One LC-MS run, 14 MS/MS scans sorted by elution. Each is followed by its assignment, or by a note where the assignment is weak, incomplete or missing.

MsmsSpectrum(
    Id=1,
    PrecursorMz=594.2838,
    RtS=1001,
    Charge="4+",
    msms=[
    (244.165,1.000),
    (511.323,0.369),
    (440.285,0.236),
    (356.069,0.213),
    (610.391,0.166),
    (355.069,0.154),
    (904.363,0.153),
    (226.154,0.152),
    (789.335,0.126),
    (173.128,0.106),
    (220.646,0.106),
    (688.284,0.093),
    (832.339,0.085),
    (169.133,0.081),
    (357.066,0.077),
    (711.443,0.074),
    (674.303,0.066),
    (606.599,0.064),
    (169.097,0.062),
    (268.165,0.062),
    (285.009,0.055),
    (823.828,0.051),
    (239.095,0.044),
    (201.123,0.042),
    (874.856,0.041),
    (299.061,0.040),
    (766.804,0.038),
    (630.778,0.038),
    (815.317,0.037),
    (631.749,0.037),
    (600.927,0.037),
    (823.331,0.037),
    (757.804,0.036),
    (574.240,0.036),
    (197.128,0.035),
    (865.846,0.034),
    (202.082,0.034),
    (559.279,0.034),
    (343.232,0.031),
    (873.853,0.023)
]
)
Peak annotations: 244.165 is y2+ | 343.232 is y3+ | 440.285 is y4+ | 220.646 is y4++ | 511.323 is y5+ | 610.391 is y6+ | 711.443 is y7+ | 201.123 is b2+ | 559.279 is b5+ | 674.303 is b6+ | 789.335 is b7+ | 904.363 is b8+ | 630.778 is b11++ | 688.284 is b12++ | 832.339 is b15++ | 226.154 is y2-H2O+ | 766.804 is b14-NH3++ | 823.331 is b15-H2O++ | 823.828 is b15-NH3++ | 873.853 is b16-H2O++ | 173.128 is a2+ | 169.097 is int AP | 169.133 is int PV-CO | 197.128 is int PV | 202.082 is int SN | 268.165 is int VAP
Candidate sequences:
1. LSSRDDDDKNNN(+0.98)SSNTVAPVPK (55%)
2. LSSRDDDDKN(+0.98)NNSSNTVAPVPK (30%)
3. LSSRDDDDKNN(+0.98)NSSNTVAPVPK (10%)
The doubt is over which residue is modified.
Protein: Uncharacterized protein (PTTT1_LOCUS10867, A0A8J9T864)
Taxon: Phaeodactylum tricornutum
Observed mass: 2373.106 Da

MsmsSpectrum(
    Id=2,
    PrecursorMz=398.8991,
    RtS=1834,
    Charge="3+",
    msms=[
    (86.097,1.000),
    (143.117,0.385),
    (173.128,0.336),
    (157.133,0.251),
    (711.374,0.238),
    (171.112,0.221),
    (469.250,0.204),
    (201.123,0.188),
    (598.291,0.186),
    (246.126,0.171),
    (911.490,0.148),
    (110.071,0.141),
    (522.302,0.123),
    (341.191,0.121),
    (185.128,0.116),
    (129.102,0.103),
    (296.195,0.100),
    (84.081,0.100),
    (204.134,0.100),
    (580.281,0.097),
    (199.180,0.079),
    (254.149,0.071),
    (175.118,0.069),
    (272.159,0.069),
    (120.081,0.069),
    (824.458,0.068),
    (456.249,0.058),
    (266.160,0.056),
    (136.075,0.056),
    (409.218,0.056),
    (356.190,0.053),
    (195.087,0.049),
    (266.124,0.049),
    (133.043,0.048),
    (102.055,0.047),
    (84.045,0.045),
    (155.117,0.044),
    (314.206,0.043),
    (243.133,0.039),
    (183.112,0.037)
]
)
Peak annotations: 341.191 is y2+ | 469.250 is y4+ | 598.291 is y5+ | 711.374 is y6+ | 356.190 is y6++ | 824.458 is y7+ | 911.490 is y8+ | 456.249 is y8++ | 171.112 is b2+ | 129.102 is y1-H2O+ | 580.281 is y5-H2O+ | 143.117 is a2+ | 157.133 is int AL-CO | 173.128 is int LS-CO | 183.112 is int LS-H2O | 185.128 is int AL | 201.123 is int LS | 243.133 is int LE | 254.149 is int ALS-H2O | 272.159 is int ALS | 296.195 is int LSL-H2O | 314.206 is int LSL | 84.045 is imm E-H2O | 84.081 is imm K-NH3 | 86.097 is imm L/I | 102.055 is imm E | 110.071 is imm H
Candidate sequences:
1. VALSLLEAGH(+57.02)K (55%)
2. VALSLLEAGHK(+57.02) (5%)
The doubt is over which residue is modified.
Observed mass: 1193.675 Da

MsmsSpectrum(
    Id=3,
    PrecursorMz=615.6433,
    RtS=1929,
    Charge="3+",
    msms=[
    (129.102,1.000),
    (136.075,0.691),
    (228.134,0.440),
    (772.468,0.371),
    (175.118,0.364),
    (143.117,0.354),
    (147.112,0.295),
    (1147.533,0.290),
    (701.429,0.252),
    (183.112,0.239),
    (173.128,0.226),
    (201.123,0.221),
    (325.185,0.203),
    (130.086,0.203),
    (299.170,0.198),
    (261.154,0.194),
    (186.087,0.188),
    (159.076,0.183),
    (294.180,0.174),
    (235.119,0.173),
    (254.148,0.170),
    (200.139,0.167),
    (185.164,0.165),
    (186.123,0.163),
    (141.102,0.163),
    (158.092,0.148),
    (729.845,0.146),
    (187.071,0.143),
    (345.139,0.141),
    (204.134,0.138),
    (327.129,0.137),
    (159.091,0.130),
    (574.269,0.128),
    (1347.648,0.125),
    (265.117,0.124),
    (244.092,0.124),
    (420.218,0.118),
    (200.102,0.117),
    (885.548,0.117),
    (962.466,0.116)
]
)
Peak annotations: 147.112 is y1+ | 261.154 is y2+ | 1147.533 is y9+ | 574.269 is y9++ | 1347.648 is y11+ | 228.134 is b2+ | 299.170 is b3+ | 129.102 is y1-H2O+ | 130.086 is y1-NH3+ | 729.845 is y12-NH3++ | 200.139 is a2+ | 159.091 is imm W
Candidate sequences:
1. INAAQSLGEEKAWE(+57.02)NK (10%)
2. INAAQSLGEE(+57.02)KAWENK (10%)
3. INAAQSLGE(+57.02)EKAWENK (10%)
The doubt is over which residue is modified.
Observed mass: 1843.908 Da

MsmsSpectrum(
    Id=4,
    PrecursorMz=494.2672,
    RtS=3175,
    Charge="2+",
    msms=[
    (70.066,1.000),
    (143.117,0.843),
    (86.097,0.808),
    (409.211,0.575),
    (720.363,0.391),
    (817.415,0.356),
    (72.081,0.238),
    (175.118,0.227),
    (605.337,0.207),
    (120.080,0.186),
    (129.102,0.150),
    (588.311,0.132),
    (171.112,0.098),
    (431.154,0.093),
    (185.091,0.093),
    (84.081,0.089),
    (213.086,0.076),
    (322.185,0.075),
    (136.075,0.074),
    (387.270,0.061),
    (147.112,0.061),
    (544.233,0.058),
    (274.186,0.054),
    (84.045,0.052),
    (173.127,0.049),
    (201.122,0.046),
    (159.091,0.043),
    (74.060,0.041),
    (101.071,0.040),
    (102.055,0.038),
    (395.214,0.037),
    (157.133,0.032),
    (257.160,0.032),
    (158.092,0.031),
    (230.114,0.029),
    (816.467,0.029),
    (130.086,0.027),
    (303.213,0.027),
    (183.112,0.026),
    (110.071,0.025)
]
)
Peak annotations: 175.118 is y1+ | 274.186 is y2+ | 387.270 is y3+ | 605.337 is y4+ | 720.363 is y5+ | 817.415 is y6+ | 409.211 is y6++ | 171.112 is b2+ | 158.092 is y1-NH3+ | 257.160 is y2-NH3+ | 588.311 is y4-NH3+ | 143.117 is a2+ | 185.091 is int PD-CO | 213.086 is int PD | 431.154 is int PDW(+31.99) | 70.066 is imm P | 72.081 is imm V | 86.097 is imm L/I | 159.091 is imm W
Candidate sequences:
1. GLPDW(+31.99)LVR (90%)
Monoisotopic mass: 986.5185 Da
Precursor mass error: +1.3 ppm
Protein: NAD(P)-binding domain-containing protein (PTTT1_LOCUS31397, A0A8J9SAC1)
Taxon: Phaeodactylum tricornutum
Observed mass: 986.520 Da

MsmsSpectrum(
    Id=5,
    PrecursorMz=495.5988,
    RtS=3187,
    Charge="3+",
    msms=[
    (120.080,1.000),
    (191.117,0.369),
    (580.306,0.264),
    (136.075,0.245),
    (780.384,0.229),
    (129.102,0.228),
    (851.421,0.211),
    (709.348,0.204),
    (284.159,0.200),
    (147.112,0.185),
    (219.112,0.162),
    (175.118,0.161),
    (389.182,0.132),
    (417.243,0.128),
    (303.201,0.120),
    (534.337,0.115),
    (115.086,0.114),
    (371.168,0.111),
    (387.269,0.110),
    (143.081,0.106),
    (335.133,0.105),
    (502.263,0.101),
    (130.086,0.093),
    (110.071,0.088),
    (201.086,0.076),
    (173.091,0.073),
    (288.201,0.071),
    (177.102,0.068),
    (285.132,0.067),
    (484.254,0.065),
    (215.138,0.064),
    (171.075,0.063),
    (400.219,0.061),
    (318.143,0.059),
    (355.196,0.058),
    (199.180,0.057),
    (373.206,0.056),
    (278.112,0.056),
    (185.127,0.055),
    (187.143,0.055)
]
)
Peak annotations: 147.112 is y1+ | 303.201 is y3+ | 417.243 is y4+ | 580.306 is y5+ | 709.348 is y6+ | 780.384 is y7+ | 851.421 is y8+ | 219.112 is b2+ | 129.102 is y1-H2O+ | 130.086 is y1-NH3+ | 400.219 is y4-NH3+ | 389.182 is b4-H2O+ | 502.263 is b5-H2O+ | 191.117 is a2+ | 115.086 is int AA-CO | 143.081 is int AA | 173.091 is int AE-CO | 185.127 is int IA | 187.143 is int TL-CO | 201.086 is int AE | 215.138 is int TL | 278.112 is int YN | 335.133 is int YNG | 120.080 is imm F | 136.075 is imm Y
Candidate sequences:
1. AFSTLIAAEYNGVK selected as M+1 (99%)
Monoisotopic mass: 1482.7718 Da
Protein: GST N-terminal domain-containing protein (PTTT1_LOCUS47214, A0A8J9SF79)
Taxon: Phaeodactylum tricornutum
Observed mass: 1483.775 Da (M+1 peak)

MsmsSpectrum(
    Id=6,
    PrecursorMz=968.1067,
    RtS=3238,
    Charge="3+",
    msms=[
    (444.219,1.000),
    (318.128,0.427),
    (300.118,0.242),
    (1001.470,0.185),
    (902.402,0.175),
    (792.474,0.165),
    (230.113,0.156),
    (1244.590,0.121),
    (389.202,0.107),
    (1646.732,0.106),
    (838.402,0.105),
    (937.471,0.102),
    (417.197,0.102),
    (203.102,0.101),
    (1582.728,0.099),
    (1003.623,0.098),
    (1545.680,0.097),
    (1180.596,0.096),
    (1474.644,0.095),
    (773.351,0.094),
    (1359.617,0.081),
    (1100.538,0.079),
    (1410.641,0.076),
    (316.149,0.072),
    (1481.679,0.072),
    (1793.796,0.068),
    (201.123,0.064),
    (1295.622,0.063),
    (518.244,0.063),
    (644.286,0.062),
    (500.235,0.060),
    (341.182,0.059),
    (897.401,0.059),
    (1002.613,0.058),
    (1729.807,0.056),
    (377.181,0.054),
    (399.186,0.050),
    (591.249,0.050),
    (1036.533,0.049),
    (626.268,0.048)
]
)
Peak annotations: nothing assigned
Candidate sequences: not identified
Observed mass: 2901.298 Da

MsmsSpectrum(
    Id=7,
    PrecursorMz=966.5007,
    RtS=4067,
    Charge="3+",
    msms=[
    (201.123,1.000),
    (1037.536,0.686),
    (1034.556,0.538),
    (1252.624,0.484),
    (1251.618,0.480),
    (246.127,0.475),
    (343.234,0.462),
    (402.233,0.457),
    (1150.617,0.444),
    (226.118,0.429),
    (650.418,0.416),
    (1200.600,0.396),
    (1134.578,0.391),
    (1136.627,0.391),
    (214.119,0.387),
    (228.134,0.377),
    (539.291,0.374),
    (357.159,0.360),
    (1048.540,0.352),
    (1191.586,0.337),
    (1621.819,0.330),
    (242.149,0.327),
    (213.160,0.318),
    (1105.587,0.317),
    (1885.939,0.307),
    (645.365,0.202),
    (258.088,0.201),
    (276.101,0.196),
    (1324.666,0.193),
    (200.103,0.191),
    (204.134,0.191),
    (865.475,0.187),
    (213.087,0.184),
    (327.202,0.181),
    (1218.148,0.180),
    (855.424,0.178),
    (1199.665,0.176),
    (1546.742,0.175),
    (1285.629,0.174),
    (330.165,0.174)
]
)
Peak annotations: nothing assigned
Candidate sequences: none found
Observed mass: 2896.480 Da

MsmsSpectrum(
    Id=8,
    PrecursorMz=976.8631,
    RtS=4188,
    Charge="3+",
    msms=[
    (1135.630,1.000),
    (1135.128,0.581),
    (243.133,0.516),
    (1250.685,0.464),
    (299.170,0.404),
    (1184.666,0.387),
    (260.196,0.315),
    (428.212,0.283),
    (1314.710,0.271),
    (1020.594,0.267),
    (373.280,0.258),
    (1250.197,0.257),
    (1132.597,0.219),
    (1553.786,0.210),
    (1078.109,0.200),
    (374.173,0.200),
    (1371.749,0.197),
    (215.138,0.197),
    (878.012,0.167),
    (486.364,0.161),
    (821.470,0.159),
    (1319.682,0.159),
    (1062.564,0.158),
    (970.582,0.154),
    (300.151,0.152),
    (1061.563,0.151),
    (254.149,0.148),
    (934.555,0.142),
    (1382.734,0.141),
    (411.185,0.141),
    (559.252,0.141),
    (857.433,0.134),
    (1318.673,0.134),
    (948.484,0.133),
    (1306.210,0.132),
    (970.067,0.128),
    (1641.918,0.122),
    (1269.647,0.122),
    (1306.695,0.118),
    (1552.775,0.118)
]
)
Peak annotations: 260.196 is y2+ | 373.280 is y3+ | 486.364 is y4+ | 1641.918 is y16+ | 821.470 is y16++ | 878.012 is y17++ | 934.555 is y18++ | 970.067 is y19++ | 1020.594 is y20++ | 1078.109 is y21++ | 1135.128 is y22++ | 1184.666 is y23++ | 1250.197 is y24++ | 1314.710 is y25++ | 299.170 is b3+ | 428.212 is b4+ | 559.252 is b5+ | 1306.210 is y25-NH3++ | 411.185 is b4-NH3+ | 215.138 is int IE-CO | 243.133 is int IE | 374.173 is int IEM | 1135.630 is y22++ iso1
Candidate sequences:
1. GQIEMVNDTALIQAGDRVTASQAALLLK selected as M+2 (90%)
Monoisotopic mass: 2925.5594 Da
Protein: Large ribosomal subunit protein uL10-like insertion domain-containing protein (PTTT1_LOCUS16988, A0A8J9X1H6)
Taxon: Phaeodactylum tricornutum
Observed mass: 2927.567 Da (M+2 peak)

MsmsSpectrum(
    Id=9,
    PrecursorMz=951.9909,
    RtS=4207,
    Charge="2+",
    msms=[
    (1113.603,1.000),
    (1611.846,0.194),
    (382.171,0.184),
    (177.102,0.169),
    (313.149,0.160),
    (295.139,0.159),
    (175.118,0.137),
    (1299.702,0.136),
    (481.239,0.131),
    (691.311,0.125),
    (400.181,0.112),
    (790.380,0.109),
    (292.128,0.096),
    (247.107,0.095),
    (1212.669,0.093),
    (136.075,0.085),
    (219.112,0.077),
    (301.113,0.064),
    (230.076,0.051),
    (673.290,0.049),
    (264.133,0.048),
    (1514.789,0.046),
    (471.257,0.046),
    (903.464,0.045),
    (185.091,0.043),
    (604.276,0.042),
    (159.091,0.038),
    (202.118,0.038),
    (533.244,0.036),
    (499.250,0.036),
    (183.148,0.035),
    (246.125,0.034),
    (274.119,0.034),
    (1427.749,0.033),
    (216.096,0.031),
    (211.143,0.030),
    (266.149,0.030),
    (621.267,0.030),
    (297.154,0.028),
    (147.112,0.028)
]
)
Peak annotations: 175.118 is y1+ | 533.244 is y4+ | 903.464 is y8+ | 1514.789 is y14+ | 1611.846 is y15+ | 292.128 is b2+ | 604.276 is b5+ | 691.311 is b6+ | 790.380 is b7+ | 1113.603 is b10+ | 1212.669 is b11+ | 1299.702 is b12+ | 1427.749 is b14+ | 274.119 is b2-H2O+ | 673.290 is b6-H2O+ | 177.102 is a1+ | 264.133 is a2+ | 183.148 is int PL-CO | 185.091 is int SP | 211.143 is int PL | 216.096 is int SQ | 295.139 is int PSQ-H2O | 313.149 is int PSQ | 400.181 is int SPSQ | 499.250 is int PSQSV | 159.091 is imm W
Candidate sequences:
1. (+57.02)-FSPSQSVPLIVSAGWDR (70%)
Observed mass: 1901.967 Da

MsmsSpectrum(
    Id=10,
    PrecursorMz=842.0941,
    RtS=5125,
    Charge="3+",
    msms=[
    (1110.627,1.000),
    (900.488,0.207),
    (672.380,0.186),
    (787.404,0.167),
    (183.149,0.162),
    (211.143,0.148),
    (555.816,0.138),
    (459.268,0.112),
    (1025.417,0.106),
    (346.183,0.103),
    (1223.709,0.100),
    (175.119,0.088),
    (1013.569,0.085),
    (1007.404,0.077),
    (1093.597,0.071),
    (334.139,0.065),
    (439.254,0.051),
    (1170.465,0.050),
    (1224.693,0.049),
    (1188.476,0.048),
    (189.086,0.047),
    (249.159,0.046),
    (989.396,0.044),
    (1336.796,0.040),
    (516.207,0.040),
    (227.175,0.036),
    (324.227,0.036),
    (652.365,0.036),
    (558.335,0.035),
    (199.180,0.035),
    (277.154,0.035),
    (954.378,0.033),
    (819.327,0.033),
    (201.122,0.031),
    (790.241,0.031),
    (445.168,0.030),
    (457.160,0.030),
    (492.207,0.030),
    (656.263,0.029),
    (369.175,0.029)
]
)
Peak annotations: 175.119 is y1+ | 346.183 is y3+ | 459.268 is y4+ | 558.335 is y5+ | 672.380 is y6+ | 787.404 is y7+ | 900.488 is y8+ | 1013.569 is y9+ | 1110.627 is y10+ | 555.816 is y10++ | 1223.709 is y11+ | 1336.796 is y12+ | 189.086 is b2+ | 954.378 is b10+ | 1025.417 is b11+ | 1188.476 is b12+ | 1093.597 is y10-NH3+ | 334.139 is b3-H2O+ | 492.207 is b5-H2O+ | 1007.404 is b11-H2O+ | 1170.465 is b12-H2O+ | 183.149 is int IP-CO | 199.180 is int II-CO | 211.143 is int IP | 227.175 is int II | 249.159 is int YI-CO | 277.154 is int YI | 324.227 is int IIP | 439.254 is int PLLD | 652.365 is int PLLDNV
Candidate sequences:
1. STYSAN(+0.98)GSGQAYIIPLLDNVIGNR (85%)
2. STYSANGSGQ(+0.98)AYIIPLLDNVIGNR (5%)
The doubt is over which residue is modified.
Monoisotopic mass: 2523.2605 Da
Precursor mass error: -0.0 ppm
Protein: Uncharacterized protein (PTTT1_LOCUS34366, A0A8J9X942)
Taxon: Phaeodactylum tricornutum
Observed mass: 2523.260 Da

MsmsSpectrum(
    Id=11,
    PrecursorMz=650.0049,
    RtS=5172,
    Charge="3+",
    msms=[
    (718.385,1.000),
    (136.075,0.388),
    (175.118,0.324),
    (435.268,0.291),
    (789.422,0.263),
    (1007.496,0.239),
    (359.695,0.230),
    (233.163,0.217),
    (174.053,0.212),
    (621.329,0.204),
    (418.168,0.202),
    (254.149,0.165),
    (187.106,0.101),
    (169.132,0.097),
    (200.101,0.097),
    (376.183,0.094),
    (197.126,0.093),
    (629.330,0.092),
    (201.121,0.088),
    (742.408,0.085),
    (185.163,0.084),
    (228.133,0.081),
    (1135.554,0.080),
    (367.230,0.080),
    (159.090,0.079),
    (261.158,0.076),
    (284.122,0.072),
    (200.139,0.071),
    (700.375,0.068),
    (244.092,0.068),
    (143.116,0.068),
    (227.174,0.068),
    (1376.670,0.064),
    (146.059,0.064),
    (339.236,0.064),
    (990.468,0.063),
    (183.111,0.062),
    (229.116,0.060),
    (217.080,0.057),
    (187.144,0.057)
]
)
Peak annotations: 175.118 is y1+ | 435.268 is y3+ | 621.329 is y5+ | 718.385 is y6+ | 359.695 is y6++ | 789.422 is y7+ | 1007.496 is y8+ | 1135.554 is y9+ | 1376.670 is y12+ | 261.158 is b2+ | 376.183 is b3+ | 629.330 is b6+ | 742.408 is b7+ | 700.375 is y6-H2O+ | 990.468 is y8-NH3+ | 233.163 is a2+ | 169.132 is int PV-CO | 197.126 is int PV | 200.101 is int AQ | 254.149 is int PVG | 284.122 is int PAD | 367.230 is int PVGL | 418.168 is int AQW(+31.99) | 159.090 is imm W
Candidate sequences:
1. IFDPVGLAQW(+31.99)APADFLR (90%)
Monoisotopic mass: 1946.9890 Da
Precursor mass error: +2.0 ppm
Protein: Fucoxanthin chlorophyll a/c protein, deviant (PHATRDRAFT_48798, B7G8E5)
Taxon: Phaeodactylum tricornutum
Observed mass: 1946.993 Da

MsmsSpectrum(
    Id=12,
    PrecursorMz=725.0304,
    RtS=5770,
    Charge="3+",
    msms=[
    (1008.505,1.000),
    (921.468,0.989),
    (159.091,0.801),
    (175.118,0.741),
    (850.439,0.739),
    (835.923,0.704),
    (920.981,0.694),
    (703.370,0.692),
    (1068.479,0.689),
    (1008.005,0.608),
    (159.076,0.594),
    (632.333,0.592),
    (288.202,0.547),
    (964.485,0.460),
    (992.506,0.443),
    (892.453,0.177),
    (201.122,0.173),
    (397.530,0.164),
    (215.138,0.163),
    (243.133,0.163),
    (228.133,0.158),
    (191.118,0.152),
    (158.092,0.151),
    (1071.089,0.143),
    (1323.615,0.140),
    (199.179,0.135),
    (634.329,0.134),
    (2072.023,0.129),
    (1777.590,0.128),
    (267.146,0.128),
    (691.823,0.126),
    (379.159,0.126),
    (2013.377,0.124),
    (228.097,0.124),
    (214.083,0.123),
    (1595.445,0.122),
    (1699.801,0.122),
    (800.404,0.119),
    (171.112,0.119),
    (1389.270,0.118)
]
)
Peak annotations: 175.118 is y1+ | 288.202 is y2+ | 632.333 is y5+ | 703.370 is y6+ | 850.439 is y7+ | 921.468 is y8+ | 992.506 is y9+ | 800.404 is y14++ | 835.923 is y15++ | 892.453 is y16++ | 920.981 is y17++ | 964.485 is y18++ | 1008.005 is y19++ | 159.076 is b2+ | 1068.479 is b11+ | 1323.615 is b14+ | 158.092 is y1-NH3+ | 228.097 is b3-H2O+ | 171.112 is int GL | 215.138 is int TL | 243.133 is int EI | 1008.505 is y19++ iso1
Candidate sequences:
1. SASSGLATLEEIAAFATNELR with a sodium ion in place of a proton (+21.982 Da) (unlocalised) (90%)
Protein: ABC transporter domain-containing protein (PTTT1_LOCUS16744, A0A8J9X2W3)
Taxon: Phaeodactylum tricornutum
Observed mass: 2172.069 Da

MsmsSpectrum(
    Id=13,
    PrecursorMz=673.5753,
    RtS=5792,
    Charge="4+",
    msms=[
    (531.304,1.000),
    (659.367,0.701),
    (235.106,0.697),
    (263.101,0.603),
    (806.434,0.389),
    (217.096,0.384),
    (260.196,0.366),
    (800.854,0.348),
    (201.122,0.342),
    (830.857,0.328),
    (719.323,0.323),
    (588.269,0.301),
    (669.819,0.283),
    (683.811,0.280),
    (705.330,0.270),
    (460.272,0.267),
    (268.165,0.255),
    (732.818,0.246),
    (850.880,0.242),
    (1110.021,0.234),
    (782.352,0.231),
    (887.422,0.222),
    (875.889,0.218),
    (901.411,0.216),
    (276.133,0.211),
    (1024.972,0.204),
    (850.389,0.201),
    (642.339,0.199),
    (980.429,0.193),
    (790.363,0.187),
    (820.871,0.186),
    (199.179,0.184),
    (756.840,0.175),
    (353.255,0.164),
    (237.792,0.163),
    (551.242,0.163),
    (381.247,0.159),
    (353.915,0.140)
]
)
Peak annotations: 260.196 is y2+ | 460.272 is y4+ | 531.304 is y5+ | 659.367 is y6+ | 806.434 is y7+ | 875.889 is y15++ | 1024.972 is y18++ | 1110.021 is y20++ | 263.101 is b2+ | 642.339 is y6-NH3+ | 235.106 is a2+ | 268.165 is int PLG | 276.133 is int FQ | 381.247 is int PLGL
Candidate sequences:
1. FDPLGLAQVGSEQTFAWFQAAELK and a calcium ion in place of two protons (+37.947 Da), position not fixed by the fragments (40%)
Observed mass: 2690.272 Da

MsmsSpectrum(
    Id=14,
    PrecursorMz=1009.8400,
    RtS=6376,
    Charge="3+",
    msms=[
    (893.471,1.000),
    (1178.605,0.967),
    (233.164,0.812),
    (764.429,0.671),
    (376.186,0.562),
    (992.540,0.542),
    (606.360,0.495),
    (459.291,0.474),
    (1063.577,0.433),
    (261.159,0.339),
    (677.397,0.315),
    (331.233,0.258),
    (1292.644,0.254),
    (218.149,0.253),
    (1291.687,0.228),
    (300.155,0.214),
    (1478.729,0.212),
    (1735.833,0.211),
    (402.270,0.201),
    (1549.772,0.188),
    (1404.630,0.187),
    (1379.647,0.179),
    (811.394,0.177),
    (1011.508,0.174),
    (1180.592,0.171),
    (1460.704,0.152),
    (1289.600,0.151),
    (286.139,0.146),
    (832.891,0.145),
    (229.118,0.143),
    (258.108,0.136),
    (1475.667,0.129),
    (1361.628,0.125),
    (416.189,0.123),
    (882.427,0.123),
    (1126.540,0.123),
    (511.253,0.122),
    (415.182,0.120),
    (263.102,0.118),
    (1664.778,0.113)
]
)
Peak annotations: 218.149 is y2+ | 331.233 is y3+ | 402.270 is y4+ | 459.291 is y5+ | 606.360 is y6+ | 677.397 is y7+ | 764.429 is y8+ | 893.471 is y9+ | 992.540 is y10+ | 1063.577 is y11+ | 1178.605 is y12+ | 1291.687 is y13+ | 261.159 is b2+ | 376.186 is b3+ | 1379.647 is b12+ | 1664.778 is b15+ | 832.891 is b15++ | 1361.628 is b12-H2O+ | 1460.704 is b13-H2O+ | 233.164 is a2+ | 229.118 is int ID | 258.108 is int ADA | 263.102 is int FD | 286.139 is int VAD | 300.155 is int DAI | 415.182 is int DAID
Candidate sequences:
1. LFDYDTVTSHLSVADAIDAVESAFGALAK selected as M+1 (99%)
Monoisotopic mass: 3025.4920 Da
Protein: Ornithine cyclodeaminase (PTTT1_LOCUS48547, A0A8J9X9H9)
Taxon: Phaeodactylum tricornutum
Observed mass: 3026.498 Da (M+1 peak)

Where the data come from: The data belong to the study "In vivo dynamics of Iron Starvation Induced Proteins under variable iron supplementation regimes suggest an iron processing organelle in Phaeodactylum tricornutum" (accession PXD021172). organism=Phaeodactylum tricornutum. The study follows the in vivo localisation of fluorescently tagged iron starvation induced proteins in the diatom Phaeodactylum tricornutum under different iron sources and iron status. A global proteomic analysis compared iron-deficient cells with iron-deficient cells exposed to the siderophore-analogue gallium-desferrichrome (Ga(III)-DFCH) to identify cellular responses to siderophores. Sample conditions: material: cells. Proteolysis: trypsin. Instrument used: Q Exactive Plus.